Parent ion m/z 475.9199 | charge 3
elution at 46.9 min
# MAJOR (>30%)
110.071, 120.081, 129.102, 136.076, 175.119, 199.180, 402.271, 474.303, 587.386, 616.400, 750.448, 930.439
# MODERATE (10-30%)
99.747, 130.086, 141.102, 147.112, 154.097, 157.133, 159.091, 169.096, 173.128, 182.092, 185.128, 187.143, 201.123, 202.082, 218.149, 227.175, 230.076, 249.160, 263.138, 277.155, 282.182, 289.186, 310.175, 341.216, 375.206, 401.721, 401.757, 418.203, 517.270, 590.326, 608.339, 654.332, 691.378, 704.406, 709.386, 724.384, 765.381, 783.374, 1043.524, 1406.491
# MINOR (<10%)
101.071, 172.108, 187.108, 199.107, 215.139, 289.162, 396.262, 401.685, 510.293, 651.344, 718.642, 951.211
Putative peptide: TPALIFEHVENR, confident
Formula: C64H100N18O19
Monoisotopic mass: 1424.7412 Da
Precursor mass error: -2.3 ppm
Share of listed intensity explained: 23%
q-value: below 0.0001
Source protein: non-specific serine/threonine protein kinase (G4VR11)
Location: 106-117
Observed mass: 1424.738 Da
Order taken from the database: T1-P2, A3-L4
Interpreted peaks: imm. H 110.071, imm. F 120.081, y(1) 175.119, b(2) 199.107, int PAL 282.182, y(2) 289.162, y(3) 418.203, y(4) 517.270, y(5) 654.332, y(6) 783.374, y(7) 930.439, y(8) 1043.524

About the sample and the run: Derived from Schistosoma mansoni. Experimental condition: material: esophageal fragment of adult worm; time: adult, 45 days after mouse infection. Peptides were generated by digestion with trypsin. Run on Q Exactive HF.